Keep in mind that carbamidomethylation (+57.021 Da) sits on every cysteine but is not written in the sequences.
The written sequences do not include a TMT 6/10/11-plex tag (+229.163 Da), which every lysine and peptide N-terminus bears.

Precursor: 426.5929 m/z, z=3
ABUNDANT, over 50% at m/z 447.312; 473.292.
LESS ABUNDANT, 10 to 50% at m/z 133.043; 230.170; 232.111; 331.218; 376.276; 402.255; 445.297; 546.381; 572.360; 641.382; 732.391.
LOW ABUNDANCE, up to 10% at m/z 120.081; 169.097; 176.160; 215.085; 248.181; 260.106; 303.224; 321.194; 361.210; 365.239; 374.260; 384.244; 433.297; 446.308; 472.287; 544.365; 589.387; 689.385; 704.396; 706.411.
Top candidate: TAAVCVAK
Estimated confidence: 99%
PTMs: only the fixed ones
Bond coverage: 7 of 7
Precursor neutral mass: 1276.757 Da
Peak labels:
ion	m/z
imm(C(cam))	133.043
cleaved tag	230.170
int. VC-CO	232.111
int. VC	260.106
a1	303.224
b1	331.218
a2	374.260
y1	376.276
b2-H2O	384.244
b2	402.255
a3	445.297
y2	447.312
b3	473.292
a4	544.365
y3	546.381
b4	572.360
y4-NH3	689.385
a5	704.396
y4	706.411
b5	732.391

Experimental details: Organism: Homo sapiens. Experimental condition: material: lung tissue; clinical group: never-smoker lung adenocarcinoma without EGFR or ALK alteration; extract: tryptic peptides, high-pH reversed-phase fraction, global proteome; fraction: 10. Protease for the digest: trypsin. How were the spectra acquired? On Q Exactive, using HCD.